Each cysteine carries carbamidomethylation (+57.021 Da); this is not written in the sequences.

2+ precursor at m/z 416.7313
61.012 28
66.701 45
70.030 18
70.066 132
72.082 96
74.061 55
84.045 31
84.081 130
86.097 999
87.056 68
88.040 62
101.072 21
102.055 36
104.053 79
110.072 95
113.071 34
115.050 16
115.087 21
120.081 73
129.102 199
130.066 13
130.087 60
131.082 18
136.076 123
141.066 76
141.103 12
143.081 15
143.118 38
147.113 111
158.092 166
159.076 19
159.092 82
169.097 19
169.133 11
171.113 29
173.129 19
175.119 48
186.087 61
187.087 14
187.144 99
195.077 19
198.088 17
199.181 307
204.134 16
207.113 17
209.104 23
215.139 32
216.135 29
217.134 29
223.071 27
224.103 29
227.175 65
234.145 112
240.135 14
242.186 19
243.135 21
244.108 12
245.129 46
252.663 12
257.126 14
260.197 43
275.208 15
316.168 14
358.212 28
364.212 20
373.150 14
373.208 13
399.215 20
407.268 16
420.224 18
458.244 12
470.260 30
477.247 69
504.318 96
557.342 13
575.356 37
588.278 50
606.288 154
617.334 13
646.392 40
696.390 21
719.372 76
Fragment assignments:
147.11,y1 +K
234.15,y2 +S
420.22,y3 +W
477.25,y4 +G
606.29,y5 +E
719.37,y6 +L
227.18,b2 +LL
129.10,y1-H2O
130.09,y1-NH3
216.14,y2-H2O
588.28,y5-H2O
199.18,a2
215.14,LE-CO internal
243.14,LE internal
244.11,GW internal
373.15,EGW internal
84.05,imm(E-H2O)
84.08,imm(K-NH3)
86.10,imm(L/I)
102.06,imm(E)
159.09,imm(W)
Peptide matches:
* LLEGWSK (0.99)
Molecular formula: C39H61N9O11
Theoretical neutral mass: 831.4491 Da
Protein: YicC family protein (MXAN_4706, Q1D3A5)
Taxon: Myxococcus xanthus
Observed mass: 831.448 Da
Order not fixed by the main ion series: none

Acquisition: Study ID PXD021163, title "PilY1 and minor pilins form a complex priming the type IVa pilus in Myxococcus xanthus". The origin of the sample is Myxococcus xanthus DK 1622. Sample conditions: strain: DK1622 derivative. The protease here was trypsin. Spectra were acquired on Q Exactive.